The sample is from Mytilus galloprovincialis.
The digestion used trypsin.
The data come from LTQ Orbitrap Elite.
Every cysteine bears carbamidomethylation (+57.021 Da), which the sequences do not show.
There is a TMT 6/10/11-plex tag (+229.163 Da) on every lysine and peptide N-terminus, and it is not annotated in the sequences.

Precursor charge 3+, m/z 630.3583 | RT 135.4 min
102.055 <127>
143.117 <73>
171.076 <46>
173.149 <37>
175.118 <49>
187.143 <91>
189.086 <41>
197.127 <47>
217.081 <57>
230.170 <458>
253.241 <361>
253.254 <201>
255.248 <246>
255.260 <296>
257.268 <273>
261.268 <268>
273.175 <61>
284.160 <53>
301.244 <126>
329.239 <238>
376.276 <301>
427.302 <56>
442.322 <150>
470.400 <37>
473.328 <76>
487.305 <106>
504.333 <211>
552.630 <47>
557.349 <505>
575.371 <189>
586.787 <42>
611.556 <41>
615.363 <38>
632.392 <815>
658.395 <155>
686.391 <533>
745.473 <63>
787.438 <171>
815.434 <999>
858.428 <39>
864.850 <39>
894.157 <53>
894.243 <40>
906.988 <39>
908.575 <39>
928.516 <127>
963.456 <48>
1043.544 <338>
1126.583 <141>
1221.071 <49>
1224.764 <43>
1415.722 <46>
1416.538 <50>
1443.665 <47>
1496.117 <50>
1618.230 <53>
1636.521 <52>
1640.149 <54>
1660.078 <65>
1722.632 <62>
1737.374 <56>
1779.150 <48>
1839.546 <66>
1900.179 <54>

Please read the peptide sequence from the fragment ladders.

Precursor: m/z 630.3583; charge: 3+; neutral mass: 1888.053 Da.

The y ladder begins at 19.018 (water plus a proton) and is read from the C-terminus:
y1 376.276: +357.258 = K(+229.16)
y2 504.333: +128.057 = Q
y3 575.371: +71.038 = A
y4 632.392: +57.021 = G
y5 745.473: +113.081 = L/I
Last y ion to whole peptide (MH+): 1143.59 = unidentified residues

b ions: N-terminus first, starting mass one proton (1.007):
b1 329.239: +328.232 = V with the terminal +229.16
b2 442.322: +113.083 = L/I
b3 557.349: +115.027 = D
b4 686.391: +129.042 = E
b5 815.434: +129.043 = E
b6 928.516: +113.082 = L/I
b7 1043.544: +115.028 = D

Across the two ladders, b 1043.544 to the complement of y 745.473: 101.05 = T

Record: peptide VIDEELDTIGAQK, matched; mass 1888.056 Da, calculated. The masses do not tell L from I, so that choice is not read from the ladders.

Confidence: 99%
Fragment matches:
  815.43 b5
  632.39 y4
  686.39 b4
  557.35 b3
  230.17 cleaved tag
  1043.54 b7
  376.28 y1
  329.24 b1
  504.33 y2
  575.37 y3
  787.44 a5
  658.40 a4
  442.32 b2
  1126.58 b8-H2O
  928.52 b6
  102.06 imm(E)
  301.24 a1
  487.31 y2-NH3
  745.47 y5
  217.08 internal DT
  189.09 internal DT-CO
  615.36 y4-NH3